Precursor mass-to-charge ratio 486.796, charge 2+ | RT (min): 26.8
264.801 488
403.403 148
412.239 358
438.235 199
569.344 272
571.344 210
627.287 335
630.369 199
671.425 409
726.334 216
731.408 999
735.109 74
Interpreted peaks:
- y5, 630.369
- y6, 731.408
- b5, 571.344
Possible peptides:
1. IKTDINLR (90%)
PTMs: none
Molecular formula: C42H77N13O13
Bond coverage: 3 of 7
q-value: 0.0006
Protein match: TonB-dependent receptor (BKM63_02620, A0A1J7BWV9)
Order not shown by the fragments: I1-K2, D4-I5, N6-R8

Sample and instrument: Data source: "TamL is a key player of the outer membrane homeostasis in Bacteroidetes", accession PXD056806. The analysed material came from Flavobacterium johnsoniae. Conditions of this sample: medium: CYE medium. Enzyme used for proteolysis: trypsin. Instrument used: timsTOF Pro.